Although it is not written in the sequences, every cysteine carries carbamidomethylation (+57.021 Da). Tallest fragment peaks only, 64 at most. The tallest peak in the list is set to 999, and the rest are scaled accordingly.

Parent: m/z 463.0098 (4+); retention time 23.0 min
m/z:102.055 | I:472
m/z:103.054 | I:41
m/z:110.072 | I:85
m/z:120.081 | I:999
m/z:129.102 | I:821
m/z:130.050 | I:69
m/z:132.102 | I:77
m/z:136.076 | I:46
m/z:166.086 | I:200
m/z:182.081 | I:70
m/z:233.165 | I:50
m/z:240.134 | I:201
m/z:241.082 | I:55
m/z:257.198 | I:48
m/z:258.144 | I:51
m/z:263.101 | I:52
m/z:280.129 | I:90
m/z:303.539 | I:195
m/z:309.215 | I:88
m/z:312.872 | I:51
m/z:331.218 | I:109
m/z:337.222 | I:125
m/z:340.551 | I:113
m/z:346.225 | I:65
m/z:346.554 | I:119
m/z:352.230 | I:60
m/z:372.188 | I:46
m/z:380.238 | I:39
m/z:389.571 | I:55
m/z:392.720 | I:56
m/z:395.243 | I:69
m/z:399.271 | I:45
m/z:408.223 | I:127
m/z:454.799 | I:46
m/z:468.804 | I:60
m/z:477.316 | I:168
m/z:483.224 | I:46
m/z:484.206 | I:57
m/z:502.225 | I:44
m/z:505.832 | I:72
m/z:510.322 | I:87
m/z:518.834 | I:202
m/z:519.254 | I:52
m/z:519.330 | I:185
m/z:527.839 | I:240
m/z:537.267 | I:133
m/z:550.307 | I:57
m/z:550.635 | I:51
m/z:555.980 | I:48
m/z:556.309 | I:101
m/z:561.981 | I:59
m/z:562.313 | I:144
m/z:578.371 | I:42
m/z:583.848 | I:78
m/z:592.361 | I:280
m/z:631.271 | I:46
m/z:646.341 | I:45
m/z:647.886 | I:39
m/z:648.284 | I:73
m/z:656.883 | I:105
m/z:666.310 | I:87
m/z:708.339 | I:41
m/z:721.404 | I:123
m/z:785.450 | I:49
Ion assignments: 166.09 [y1 +F], 280.13 [y2 +N], 408.22 [y3 +K], 537.27 [y4 +E], 666.31 [y5 +E], 257.20 [b2 +KK], 129.10 [b2^2], 477.32 [b8^2], 527.84 [b9^2 +T], 352.23 [b9^3], 592.36 [b10^2 +E], 395.24 [b10^3], 656.88 [b11^2 +E], 721.40 [b12^2 +E], 785.45 [b13^2 +K], 561.98 [b14^3 +N], 263.10 [y2-NH3], 519.25 [y4-H2O], 468.80 [b8-NH3^2], 518.83 [b9-H2O^2], 519.33 [b9-NH3^2], 583.85 [b10-NH3^2], 240.13 [internal KE-H2O], 258.14 [internal KE], 372.19 [internal EKN], 102.06 [immonium E], 120.08 [immonium F]
Rank 1: KKEKARVITEEEKNF, probability 0.99
Mods: none
Formula: C81H137N23O26
Calculated monoisotopic mass: 1848.0105 Da
Precursor error: -0.2 ppm
Bonds covered: 8 of 14
Protein match: Large ribosomal subunit protein eL13 (RPL13, P26373)
Position in protein: 162-176
Measured neutral mass: 1848.010 Da
Order not shown by the fragments: E3-I8

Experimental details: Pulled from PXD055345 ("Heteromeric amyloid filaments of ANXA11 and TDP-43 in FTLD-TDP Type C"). Species sampled: Homo sapiens. The sample: material: prefrontal cortex, sarkosyl-insoluble filament extract; clinical group: FTLD-TDP type C; extract: sarkosyl-insoluble, chymotrypsin digest; fraction: 1. Protein digestion was performed with chymotrypsin. MS instrument: Q Exactive Plus | fragmentation: HCD.